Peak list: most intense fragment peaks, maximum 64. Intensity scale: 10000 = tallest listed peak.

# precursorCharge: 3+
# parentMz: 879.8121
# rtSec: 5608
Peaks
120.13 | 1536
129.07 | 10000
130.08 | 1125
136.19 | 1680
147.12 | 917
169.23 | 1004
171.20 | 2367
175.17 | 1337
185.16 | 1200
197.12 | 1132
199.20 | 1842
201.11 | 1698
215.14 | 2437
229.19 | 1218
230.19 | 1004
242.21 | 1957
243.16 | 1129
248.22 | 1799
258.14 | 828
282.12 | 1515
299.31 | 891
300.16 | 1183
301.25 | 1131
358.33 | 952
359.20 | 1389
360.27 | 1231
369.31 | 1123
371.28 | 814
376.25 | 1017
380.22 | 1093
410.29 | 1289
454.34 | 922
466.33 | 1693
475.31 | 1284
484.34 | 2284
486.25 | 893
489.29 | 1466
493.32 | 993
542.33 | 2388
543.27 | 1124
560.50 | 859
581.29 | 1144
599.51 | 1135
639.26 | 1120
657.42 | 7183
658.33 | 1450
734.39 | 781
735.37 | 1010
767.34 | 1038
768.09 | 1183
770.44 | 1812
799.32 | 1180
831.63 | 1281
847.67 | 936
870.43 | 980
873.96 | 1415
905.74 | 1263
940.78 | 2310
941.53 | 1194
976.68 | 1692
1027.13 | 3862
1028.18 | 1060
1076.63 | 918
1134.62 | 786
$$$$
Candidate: ELKLDYTLKPM(ox)DFSGIIPALQTK
How sure: 99%
Modifications: oxidation on M11
Precursor mass error: +0.4 ppm
Matched intensity: 56%
Bonds covered: 14 of 22
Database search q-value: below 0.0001
Observed mass: 2636.414 Da
Fragment annotation: imm(F) at 120.13; y1-H2O at 129.07; imm(Y) at 136.19; y1 at 147.12; a2 at 215.14; y2 at 248.22; b5++ at 300.16; y3-H2O at 358.33; y3-NH3 at 359.20; b3 at 371.28; y3 at 376.25; b4-H2O at 466.33; b4 at 484.34; y4 at 489.29; y5-H2O at 542.33; y5-H2O 13C at 543.27; y5 at 560.50; b5-H2O at 581.29; b5 at 599.51; y6 at 657.42; y6 13C at 658.33; a6 at 734.39; y14++ at 767.34; y7 at 770.44; y21+++ at 799.32; y15++ at 831.63; precursor-H2O+++ at 873.96; y9 at 940.78; b8 at 976.68

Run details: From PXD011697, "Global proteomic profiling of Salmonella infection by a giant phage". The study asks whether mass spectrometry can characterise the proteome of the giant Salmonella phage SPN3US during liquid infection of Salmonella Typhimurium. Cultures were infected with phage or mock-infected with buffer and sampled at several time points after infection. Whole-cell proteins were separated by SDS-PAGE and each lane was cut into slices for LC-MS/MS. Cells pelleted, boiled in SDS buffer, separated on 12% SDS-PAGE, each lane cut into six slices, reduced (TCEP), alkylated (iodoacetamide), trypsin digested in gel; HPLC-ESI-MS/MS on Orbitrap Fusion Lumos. Experimental condition: organism: Salmonella enterica serovar Typhimurium; material: cells; medium: M9CA medium with glucose. Protease: trypsin. Recorded on Orbitrap Fusion Lumos. Low-resolution MS/MS; allow 0.5 m/z on fragment masses.